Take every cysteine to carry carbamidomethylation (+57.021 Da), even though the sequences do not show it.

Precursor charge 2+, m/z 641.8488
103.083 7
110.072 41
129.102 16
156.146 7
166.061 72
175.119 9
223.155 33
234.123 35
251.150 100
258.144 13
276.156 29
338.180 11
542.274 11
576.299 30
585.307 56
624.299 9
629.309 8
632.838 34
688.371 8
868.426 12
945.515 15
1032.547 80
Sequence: IHSKEHFKEK [near certain]
Chemical formula: C58H91N17O16 | Theoretical neutral mass: 1281.6830 Da | Intensity explained: 75% | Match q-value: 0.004 | Protein match: Xaa-Pro dipeptidase (PEPD, P12955) | Species: Homo sapiens | Neutral mass: 1281.683 Da | Residues the ladder does not order: K4-E5, H6-K8, E9-K10
Explained peaks:
ion	m/z
imm. H	110.072
y1-H2O	129.102
a2	223.155
b2	251.150
y2-H2O	258.144
y2	276.156
b3	338.180
int(KEHF)	542.274
y9-H2O^2	576.299
y9^2	585.307
p-H2O^2	632.838
y5	688.371
y7	945.515
y8	1032.547

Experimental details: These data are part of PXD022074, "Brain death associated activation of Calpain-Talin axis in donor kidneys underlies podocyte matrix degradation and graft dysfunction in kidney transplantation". The analysed material came from Homo sapiens. Experimental condition: run type: fraction series; material: kidney cortex biopsy, pooled; fraction: gel slice 13. Enzyme used for proteolysis: trypsin. Spectra were acquired on Q Exactive HF.